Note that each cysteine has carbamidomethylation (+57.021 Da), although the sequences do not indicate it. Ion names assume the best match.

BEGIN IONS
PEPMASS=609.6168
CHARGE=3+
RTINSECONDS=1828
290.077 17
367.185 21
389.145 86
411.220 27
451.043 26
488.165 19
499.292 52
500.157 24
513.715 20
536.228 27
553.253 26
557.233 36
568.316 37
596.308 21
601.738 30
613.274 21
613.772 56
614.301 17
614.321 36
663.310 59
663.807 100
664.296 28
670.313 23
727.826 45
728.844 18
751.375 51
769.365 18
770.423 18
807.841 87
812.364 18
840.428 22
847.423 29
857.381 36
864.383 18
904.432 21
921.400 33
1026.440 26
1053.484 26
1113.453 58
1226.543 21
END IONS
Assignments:
290.077  int(CE)
389.145  int(VCE)
499.292  y5+
513.715  y9++
557.233  y10++
613.772  y11++
614.321  y6+
663.310  y12++
727.826  y13++
751.375  y7+
807.841  y14++
857.381  y15++
1026.440  y9+
1113.453  y10+
1226.543  y11+
Best match: IVCEVLSCDHN[+0.9840]GGLPR
Confidence: fairly confident
Modified residues: deamidation on N11; Calculated mass: 1825.8451 Da; Share of listed intensity explained: 51%; Bonds covered: 10 of 15; Residues whose order the peaks leave open: C8-D9, G12-R16

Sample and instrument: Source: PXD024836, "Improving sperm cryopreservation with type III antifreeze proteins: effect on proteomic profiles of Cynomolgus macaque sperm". Sample details: organism: Macaca fascicularis; material: sperm. The proteins were cleaved with trypsin. The instrument was timsTOF Pro.